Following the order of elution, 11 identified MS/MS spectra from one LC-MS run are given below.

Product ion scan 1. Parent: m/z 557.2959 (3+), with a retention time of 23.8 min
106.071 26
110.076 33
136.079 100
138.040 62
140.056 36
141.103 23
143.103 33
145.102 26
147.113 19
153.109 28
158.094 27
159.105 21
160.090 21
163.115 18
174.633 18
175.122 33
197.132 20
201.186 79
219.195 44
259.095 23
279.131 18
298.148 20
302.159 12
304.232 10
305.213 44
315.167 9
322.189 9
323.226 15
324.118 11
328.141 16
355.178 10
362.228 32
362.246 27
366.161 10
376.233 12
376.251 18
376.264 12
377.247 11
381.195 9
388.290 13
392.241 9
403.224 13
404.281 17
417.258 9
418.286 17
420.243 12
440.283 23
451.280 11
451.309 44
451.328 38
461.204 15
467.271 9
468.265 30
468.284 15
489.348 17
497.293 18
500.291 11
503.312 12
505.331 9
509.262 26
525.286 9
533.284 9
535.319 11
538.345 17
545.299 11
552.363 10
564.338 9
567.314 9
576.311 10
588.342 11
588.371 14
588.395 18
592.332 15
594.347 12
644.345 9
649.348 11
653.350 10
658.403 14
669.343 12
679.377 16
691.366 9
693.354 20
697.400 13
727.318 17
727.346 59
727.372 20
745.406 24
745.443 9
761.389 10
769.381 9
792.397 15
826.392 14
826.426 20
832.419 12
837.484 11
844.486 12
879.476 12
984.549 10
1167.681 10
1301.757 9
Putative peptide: [iTRAQ8plex]-GM[Oxidation]IGM[Oxidation]VSIGDVVR (0.90)
Modified residues: an iTRAQ 8-plex tag on the N-terminus, oxidation on M2 and oxidation on M5 | Monoisotopic mass: 1668.8846 Da | Share of listed intensity explained: 13% | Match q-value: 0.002 | Observed mass: 1668.866 Da
Assigned peaks: 175.122 y1, 545.299 y5, 745.406 y7, 844.486 y8, 362.228 b1, 509.262 b2, 679.377 b4, 826.426 b5, 158.094 y1-NH3, 594.347 a3, 305.213 cleaved tag

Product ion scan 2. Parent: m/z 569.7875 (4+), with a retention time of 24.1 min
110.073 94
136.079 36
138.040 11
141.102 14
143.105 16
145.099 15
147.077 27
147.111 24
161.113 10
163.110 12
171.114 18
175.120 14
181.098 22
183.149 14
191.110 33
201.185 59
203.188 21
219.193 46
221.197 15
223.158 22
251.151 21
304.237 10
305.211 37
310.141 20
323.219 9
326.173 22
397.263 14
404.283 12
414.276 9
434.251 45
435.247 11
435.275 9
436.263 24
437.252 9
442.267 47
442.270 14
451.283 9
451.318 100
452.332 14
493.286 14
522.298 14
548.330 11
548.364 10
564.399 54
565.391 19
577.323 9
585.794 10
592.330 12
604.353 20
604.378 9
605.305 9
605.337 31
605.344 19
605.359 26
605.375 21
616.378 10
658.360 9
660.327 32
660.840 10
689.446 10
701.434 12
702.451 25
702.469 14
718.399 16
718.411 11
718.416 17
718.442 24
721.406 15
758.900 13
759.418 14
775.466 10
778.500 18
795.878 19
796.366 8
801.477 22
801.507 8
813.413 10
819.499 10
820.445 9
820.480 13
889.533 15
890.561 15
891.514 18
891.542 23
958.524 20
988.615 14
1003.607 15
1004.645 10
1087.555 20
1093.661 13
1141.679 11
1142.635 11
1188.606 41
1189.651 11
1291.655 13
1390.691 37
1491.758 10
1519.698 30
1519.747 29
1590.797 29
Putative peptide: [iTRAQ8plex]-VDRPADETMAEAPTEVIGA (0.90)
Modified residues: an iTRAQ 8-plex tag on the N-terminus | Monoisotopic mass: 2275.1309 Da | Share of listed intensity explained: 15% | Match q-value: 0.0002 | Observed mass: 2275.121 Da
Assigned peaks: 147.077 y2, 404.283 b1, 958.524 b6, 1087.555 b7, 1188.606 b8, 660.327 b9++, 1390.691 b10, 1519.747 b11, 1590.797 b12, 795.878 b12++, 305.211 cleaved tag

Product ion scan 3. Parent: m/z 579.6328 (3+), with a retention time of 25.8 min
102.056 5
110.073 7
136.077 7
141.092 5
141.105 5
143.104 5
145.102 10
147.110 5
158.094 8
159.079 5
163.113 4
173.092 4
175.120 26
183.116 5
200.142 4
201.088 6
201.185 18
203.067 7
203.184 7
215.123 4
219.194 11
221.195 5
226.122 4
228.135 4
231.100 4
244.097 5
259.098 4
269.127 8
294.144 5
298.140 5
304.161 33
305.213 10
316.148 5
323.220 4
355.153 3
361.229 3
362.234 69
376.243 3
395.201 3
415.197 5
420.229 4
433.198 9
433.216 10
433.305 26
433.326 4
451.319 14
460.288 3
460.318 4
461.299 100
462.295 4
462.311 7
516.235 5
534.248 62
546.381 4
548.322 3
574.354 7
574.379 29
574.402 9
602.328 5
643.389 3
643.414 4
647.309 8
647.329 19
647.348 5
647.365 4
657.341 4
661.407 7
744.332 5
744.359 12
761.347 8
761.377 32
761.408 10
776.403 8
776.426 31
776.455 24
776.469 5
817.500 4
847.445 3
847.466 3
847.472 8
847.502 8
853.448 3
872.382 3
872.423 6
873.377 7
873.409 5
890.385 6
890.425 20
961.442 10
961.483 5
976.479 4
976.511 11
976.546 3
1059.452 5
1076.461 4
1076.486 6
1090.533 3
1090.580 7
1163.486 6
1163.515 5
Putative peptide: [iTRAQ8plex]-GVLSDAENLTEER (0.99)
Modified residues: an iTRAQ 8-plex tag on the N-terminus | Monoisotopic mass: 1735.8895 Da | Share of listed intensity explained: 61% | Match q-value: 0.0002 | Protein: (+)-neomenthol dehydrogenase (Ahy_A02g009450, A0A445EH16) | Protein's organism: Arachis hypogaea | Observed mass: 1735.877 Da
Assigned peaks: 175.120 y1, 304.161 y2, 433.198 y3, 534.248 y4, 647.329 y5, 761.377 y6, 890.425 y7, 961.442 y8, 1076.486 y9, 1163.515 y10, 362.234 b1, 461.299 b2, 574.379 b3, 661.407 b4, 776.455 b5, 847.472 b6, 976.511 b7, 1090.580 b8, 158.094 y1-NH3, 415.197 y3-H2O, 516.235 y4-H2O, 744.359 y6-NH3, 872.423 y7-H2O, 873.409 y7-NH3, 1059.452 y9-NH3, 643.414 b4-H2O, 433.305 a2, 173.092 internal AE-CO, 201.088 internal AE, 203.067 internal SD, 228.135 internal NL, 298.140 internal LSD-H2O, 316.148 internal LSD, 102.056 Imm-E, 305.213 cleaved tag

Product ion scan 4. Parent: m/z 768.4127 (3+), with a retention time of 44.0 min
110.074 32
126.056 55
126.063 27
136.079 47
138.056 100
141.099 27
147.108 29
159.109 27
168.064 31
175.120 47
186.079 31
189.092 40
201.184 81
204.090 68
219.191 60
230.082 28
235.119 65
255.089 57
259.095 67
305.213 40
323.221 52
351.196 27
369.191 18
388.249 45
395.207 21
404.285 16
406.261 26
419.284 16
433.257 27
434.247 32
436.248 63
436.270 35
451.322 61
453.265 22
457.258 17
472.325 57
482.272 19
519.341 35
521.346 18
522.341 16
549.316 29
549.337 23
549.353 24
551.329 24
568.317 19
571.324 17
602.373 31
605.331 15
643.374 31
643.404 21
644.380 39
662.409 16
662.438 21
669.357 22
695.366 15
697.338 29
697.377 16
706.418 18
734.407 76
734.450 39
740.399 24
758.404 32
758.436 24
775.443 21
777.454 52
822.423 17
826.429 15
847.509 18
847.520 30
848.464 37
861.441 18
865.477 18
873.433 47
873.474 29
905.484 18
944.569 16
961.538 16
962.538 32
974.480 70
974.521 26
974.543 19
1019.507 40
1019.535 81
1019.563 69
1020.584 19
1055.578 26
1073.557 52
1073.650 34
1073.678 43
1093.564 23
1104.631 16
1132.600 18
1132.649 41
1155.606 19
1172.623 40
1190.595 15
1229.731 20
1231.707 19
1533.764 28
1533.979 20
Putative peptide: [iTRAQ8plex]-MLLDAGGGIVVTNDGNAILR (0.90)
Modified residues: an iTRAQ 8-plex tag on the N-terminus | Monoisotopic mass: 2302.2622 Da | Share of listed intensity explained: 16% | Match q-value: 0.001 | Observed mass: 2302.216 Da
Assigned peaks: 175.120 y1, 472.325 y4, 758.404 y7, 436.248 b1, 549.337 b2, 662.409 b3, 777.454 b4, 962.538 b7, 1019.563 b8, 1132.649 b9, 1231.707 b10, 740.399 y7-H2O, 521.346 a2, 305.213 cleaved tag

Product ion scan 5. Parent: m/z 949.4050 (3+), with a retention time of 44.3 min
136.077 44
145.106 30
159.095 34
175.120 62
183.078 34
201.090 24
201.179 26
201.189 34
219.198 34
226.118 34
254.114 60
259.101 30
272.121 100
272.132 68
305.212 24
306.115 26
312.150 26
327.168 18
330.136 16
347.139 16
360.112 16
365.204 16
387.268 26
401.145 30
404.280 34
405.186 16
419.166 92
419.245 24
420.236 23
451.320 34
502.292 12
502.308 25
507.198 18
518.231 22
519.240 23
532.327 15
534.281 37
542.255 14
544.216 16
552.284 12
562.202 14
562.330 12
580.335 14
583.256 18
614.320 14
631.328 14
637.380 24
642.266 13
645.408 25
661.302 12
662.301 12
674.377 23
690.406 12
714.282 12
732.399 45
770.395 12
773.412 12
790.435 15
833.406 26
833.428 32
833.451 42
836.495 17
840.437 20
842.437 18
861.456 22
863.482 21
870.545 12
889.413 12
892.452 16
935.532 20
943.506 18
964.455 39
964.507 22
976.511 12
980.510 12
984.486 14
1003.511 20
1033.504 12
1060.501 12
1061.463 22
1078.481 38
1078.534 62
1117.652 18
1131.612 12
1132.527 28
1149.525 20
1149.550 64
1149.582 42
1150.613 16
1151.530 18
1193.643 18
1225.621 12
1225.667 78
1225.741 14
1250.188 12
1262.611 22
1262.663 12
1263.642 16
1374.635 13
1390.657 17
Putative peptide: [Acetyl]-ASAM[Oxidation]VEDTSFEDDQLANMTTEDIVR (0.99)
Modified residues: acetylation on the N-terminus and oxidation on M4 | Monoisotopic mass: 2845.2270 Da | Share of listed intensity explained: 31% | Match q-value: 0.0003 | Observed mass: 2845.193 Da
Assigned peaks: 175.120 y1, 387.268 y3, 502.292 y4, 732.399 y6, 833.428 y7, 1078.534 y9, 1149.550 y10, 1262.663 y11, 201.090 b2, 272.121 b3, 419.166 b4, 518.231 b5, 614.320 y5-NH3, 1060.501 y9-H2O, 1132.527 y10-NH3, 183.078 b2-H2O, 254.114 b3-H2O, 401.145 b4-H2O, 306.115 internal SAM[Oxidation], 347.139 internal NMT, 405.186 internal SAM[Oxidation]V

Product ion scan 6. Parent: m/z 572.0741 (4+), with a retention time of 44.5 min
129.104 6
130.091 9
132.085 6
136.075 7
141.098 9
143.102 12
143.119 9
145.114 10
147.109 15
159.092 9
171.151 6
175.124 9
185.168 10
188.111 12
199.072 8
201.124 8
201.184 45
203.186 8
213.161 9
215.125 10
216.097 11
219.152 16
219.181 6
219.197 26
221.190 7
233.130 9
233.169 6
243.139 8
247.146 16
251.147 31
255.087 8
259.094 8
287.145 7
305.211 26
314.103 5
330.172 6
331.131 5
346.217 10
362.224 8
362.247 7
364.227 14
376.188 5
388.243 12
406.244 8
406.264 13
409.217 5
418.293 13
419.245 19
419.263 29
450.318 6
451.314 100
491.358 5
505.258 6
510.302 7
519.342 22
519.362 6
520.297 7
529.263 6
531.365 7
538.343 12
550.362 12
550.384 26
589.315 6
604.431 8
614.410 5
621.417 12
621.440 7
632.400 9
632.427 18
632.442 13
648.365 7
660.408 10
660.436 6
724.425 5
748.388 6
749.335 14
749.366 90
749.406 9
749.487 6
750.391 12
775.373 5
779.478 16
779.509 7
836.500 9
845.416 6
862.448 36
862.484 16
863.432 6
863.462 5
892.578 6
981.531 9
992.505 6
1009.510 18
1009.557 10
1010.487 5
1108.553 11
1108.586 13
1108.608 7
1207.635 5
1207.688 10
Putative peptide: [iTRAQ8plex]-NTNDIFVVLESGAAVK[iTRAQ8plex] (0.99)
Modified residues: an iTRAQ 8-plex tag on the N-terminus and an iTRAQ 8-plex tag on K16 | Monoisotopic mass: 2284.2888 Da | Share of listed intensity explained: 32% | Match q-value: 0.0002 | Observed mass: 2284.267 Da
Assigned peaks: 451.314 y1, 550.384 y2, 621.417 y3, 749.487 y5, 836.500 y6, 419.245 b1, 520.297 b2, 749.366 b4, 862.448 b5, 1009.510 b6, 1108.586 b7, 1207.635 b8, 845.416 b5-NH3, 992.505 b6-NH3, 216.097 internal SGA, 305.211 cleaved tag

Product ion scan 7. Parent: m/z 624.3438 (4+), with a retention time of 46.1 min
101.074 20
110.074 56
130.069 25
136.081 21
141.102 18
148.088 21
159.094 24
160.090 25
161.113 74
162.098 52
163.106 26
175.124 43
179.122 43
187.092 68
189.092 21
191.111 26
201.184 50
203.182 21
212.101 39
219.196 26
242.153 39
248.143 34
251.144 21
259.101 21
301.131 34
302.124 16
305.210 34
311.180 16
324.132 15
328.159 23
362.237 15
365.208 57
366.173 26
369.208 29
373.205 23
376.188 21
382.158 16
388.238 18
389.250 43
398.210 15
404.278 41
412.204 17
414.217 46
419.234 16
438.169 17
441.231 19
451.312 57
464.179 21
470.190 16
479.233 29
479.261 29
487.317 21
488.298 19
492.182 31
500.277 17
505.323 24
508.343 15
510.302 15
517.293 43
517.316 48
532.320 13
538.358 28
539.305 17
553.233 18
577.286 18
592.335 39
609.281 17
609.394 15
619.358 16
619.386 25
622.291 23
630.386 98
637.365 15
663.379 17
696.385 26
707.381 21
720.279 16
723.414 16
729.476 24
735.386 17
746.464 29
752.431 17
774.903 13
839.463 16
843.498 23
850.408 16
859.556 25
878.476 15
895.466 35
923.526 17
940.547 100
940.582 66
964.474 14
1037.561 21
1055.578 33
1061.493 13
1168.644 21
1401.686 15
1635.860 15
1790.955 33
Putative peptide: [iTRAQ8plex]-VTIQLPQDETLLSDWK[iTRAQ8plex] (0.90)
Modified residues: an iTRAQ 8-plex tag on the N-terminus and an iTRAQ 8-plex tag on K16 | Monoisotopic mass: 2493.3940 Da | Share of listed intensity explained: 13% | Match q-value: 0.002 | Observed mass: 2493.346 Da
Assigned peaks: 451.312 y1, 752.431 y3, 839.463 y4, 1635.860 y11, 404.278 b1, 505.323 b2, 746.464 b4, 859.556 b5, 619.386 y2-H2O, 735.386 y3-NH3, 1037.561 y15-NH3++, 487.317 b2-H2O, 159.094 Imm-W, 305.210 cleaved tag

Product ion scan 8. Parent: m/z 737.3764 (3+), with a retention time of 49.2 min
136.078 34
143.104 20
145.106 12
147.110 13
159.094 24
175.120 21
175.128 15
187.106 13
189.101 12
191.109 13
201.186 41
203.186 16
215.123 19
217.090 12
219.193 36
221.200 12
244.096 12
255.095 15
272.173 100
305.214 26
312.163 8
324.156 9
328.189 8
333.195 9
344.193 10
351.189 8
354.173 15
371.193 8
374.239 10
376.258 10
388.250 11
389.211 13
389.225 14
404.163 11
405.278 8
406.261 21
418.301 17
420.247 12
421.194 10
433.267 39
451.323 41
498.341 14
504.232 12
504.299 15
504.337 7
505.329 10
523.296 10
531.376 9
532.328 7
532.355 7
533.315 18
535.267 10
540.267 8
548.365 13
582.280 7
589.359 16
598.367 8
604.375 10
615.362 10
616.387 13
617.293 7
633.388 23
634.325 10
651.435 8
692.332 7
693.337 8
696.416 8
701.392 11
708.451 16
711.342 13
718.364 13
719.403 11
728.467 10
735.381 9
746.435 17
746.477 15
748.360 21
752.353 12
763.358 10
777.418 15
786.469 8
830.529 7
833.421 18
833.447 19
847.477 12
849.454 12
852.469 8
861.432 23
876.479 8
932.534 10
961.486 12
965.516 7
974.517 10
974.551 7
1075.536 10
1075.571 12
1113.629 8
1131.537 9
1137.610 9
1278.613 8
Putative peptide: [iTRAQ8plex]-QVTIWTDVDGVFSADPR (0.90)
Modified residues: an iTRAQ 8-plex tag on the N-terminus | Monoisotopic mass: 2209.1322 Da | Share of listed intensity explained: 21% | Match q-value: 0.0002 | Observed mass: 2209.107 Da
Assigned peaks: 175.120 y1, 272.173 y2, 692.332 y6, 1278.613 y12, 433.267 b1, 633.388 b3, 746.477 b4, 932.534 b5, 728.467 b4-H2O, 405.278 a1, 504.337 a2, 159.094 Imm-W, 305.214 cleaved tag

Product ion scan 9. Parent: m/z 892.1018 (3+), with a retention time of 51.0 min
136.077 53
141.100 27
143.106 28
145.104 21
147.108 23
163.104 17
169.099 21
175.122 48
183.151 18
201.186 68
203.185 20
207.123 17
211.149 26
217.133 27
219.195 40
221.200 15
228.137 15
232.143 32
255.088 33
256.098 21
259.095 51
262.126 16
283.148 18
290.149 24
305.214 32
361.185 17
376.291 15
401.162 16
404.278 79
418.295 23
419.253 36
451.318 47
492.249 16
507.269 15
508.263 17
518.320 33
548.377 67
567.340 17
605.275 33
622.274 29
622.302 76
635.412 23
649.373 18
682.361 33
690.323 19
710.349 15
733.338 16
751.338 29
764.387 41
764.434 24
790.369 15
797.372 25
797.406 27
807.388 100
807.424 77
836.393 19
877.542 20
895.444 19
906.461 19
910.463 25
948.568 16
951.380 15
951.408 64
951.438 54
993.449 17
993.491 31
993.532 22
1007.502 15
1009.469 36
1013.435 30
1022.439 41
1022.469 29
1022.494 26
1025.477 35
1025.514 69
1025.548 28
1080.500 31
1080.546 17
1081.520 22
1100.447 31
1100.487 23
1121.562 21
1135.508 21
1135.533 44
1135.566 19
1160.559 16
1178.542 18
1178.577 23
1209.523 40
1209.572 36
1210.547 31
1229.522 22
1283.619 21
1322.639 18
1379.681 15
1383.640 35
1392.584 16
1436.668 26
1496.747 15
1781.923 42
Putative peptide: [iTRAQ8plex]-VYDDIDPFGGLGQSVPAFTSER (0.99)
Modified residues: an iTRAQ 8-plex tag on the N-terminus | Monoisotopic mass: 2673.3229 Da | Share of listed intensity explained: 22% | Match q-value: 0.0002 | Observed mass: 2673.284 Da
Assigned peaks: 175.122 y1, 492.249 y4, 710.349 y6, 807.388 y7, 906.461 y8, 993.491 y9, 1121.562 y10, 1178.577 y11, 404.278 b1, 567.340 b2, 682.361 b3, 797.406 b4, 1025.514 b6, 1496.747 b11, 622.274 y5-NH3, 790.369 y7-NH3, 1160.559 y11-H2O, 1007.502 b6-H2O, 376.291 a1, 136.077 Imm-Y

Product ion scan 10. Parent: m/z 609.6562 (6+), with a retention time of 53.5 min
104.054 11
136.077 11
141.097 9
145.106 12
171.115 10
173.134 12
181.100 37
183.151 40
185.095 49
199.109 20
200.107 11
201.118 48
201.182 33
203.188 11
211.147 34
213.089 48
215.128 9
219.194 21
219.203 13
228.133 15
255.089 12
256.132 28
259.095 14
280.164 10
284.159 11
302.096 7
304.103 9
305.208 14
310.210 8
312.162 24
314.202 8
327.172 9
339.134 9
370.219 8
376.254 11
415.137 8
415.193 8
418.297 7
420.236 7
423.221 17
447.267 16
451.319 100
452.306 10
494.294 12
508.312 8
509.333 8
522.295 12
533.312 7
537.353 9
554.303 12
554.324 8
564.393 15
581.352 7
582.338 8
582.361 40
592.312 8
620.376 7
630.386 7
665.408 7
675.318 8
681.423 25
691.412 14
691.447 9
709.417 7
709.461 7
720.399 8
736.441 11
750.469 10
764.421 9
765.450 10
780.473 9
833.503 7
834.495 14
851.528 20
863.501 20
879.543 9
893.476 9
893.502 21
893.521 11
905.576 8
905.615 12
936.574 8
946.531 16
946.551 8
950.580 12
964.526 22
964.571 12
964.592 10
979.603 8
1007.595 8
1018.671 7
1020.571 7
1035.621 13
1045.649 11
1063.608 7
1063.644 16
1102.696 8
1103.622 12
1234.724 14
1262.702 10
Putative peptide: [Acetyl]-AAAAARPIVTVQALEGDMATDSAPTVPLPDVMK[iTRAQ8plex] (0.90)
Modified residues: acetylation on the N-terminus and an iTRAQ 8-plex tag on K33 | Monoisotopic mass: 3651.9159 Da | Share of listed intensity explained: 31% | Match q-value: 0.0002 | Observed mass: 3651.894 Da
Assigned peaks: 451.319 y1, 582.361 y2, 681.423 y3, 893.502 y5, 1103.622 y7, 736.441 y11++, 185.095 b2, 256.132 b3, 327.172 b4, 554.303 b6, 863.501 b9, 964.571 b10, 1063.644 b11, 1262.702 b13, 946.551 b10-H2O, 228.133 a3, 1234.724 a13, 302.096 internal EGD, 370.219 internal AAAR, 508.312 internal PTVPL, 522.295 internal PLPDV, 104.054 Imm-M

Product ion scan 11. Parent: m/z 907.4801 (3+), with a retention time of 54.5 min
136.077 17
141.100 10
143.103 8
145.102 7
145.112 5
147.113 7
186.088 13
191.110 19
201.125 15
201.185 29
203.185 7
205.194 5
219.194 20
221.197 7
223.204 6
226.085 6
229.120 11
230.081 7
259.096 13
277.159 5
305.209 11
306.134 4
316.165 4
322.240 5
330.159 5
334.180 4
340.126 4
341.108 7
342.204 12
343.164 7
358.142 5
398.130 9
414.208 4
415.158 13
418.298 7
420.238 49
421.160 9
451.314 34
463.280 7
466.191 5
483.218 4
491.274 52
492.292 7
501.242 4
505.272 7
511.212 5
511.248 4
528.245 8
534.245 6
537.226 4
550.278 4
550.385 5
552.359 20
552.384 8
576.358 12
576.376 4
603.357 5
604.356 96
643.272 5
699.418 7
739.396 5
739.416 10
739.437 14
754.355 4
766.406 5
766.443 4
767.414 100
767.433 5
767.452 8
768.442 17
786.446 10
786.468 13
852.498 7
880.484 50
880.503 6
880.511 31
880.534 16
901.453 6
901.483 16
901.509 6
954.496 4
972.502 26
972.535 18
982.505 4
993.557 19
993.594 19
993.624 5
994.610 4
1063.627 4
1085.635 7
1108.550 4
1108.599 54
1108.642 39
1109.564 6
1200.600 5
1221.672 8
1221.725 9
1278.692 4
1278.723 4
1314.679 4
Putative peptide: [iTRAQ8plex]-DALYLIDIGQNDIADSFTK[iTRAQ8plex] (0.99)
Modified residues: an iTRAQ 8-plex tag on the N-terminus and an iTRAQ 8-plex tag on K19 | Monoisotopic mass: 2719.4530 Da | Share of listed intensity explained: 40% | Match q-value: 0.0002 | Observed mass: 2719.418 Da
Assigned peaks: 451.314 y1, 552.359 y2, 786.468 y4, 901.483 y5, 972.535 y6, 1085.635 y7, 1314.679 y9, 420.238 b1, 491.274 b2, 604.356 b3, 767.433 b4, 880.511 b5, 993.594 b6, 1108.599 b7, 1221.725 b8, 1278.723 b9, 768.442 y4-H2O, 463.280 a2, 576.358 a3, 342.204 internal LID, 415.158 internal GQND, 136.077 Imm-Y

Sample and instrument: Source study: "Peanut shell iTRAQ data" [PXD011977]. The sample analysed here came from Arachis hypogaea. Experimental condition: run type: fraction series; material: shell; extract: high-pH reversed-phase peptide fraction; itraq channels: mixed treatment conditions. Digest: trypsin. The instrument was TripleTOF 5600.